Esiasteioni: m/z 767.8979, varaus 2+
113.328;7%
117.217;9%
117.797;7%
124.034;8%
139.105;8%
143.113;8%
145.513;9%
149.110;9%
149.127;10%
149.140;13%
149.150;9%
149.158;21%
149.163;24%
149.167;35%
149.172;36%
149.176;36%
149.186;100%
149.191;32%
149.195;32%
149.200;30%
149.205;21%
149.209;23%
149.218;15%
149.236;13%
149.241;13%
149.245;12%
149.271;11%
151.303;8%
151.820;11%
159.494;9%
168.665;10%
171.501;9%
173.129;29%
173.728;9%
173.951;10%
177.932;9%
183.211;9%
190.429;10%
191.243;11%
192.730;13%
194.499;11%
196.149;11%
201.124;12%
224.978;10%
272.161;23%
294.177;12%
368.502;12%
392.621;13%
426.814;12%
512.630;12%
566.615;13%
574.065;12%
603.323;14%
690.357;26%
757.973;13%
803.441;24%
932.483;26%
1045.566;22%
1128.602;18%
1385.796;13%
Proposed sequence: SIAAM(+15.99)LELSSIGGGGR
Estimated confidence: 90%
Mods: oxidation on M5
Molecular formula: C63H111N19O23S
Intensity explained: 19%
Bonds covered: 7 of 15
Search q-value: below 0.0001
Protein match: Caskin-1 (Caskin1, Q6P9K8)
Protein positions: 1005-1020
Species: Mus musculus
Neutral mass: 1533.781 Da
Interpreted peaks: 173.129 [a2+] | 201.124 [b2+] | 272.161 [b3+] | 603.323 [b6+] | 690.357 [y8+] | 803.441 [y9+] | 932.483 [b9+] | 1045.566 [y11+] | 1128.602 [y12-CH4SO+]

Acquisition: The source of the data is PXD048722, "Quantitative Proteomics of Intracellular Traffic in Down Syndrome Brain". Taxon: Mus musculus. Conditions of this sample: strain: Ts65Dn x B6C3F1 offspring; material: cerebral cortex synaptic fraction; extract: Triton-insoluble synaptic fraction. Proteins were cut into peptides with trypsin. These spectra were measured on Orbitrap Fusion.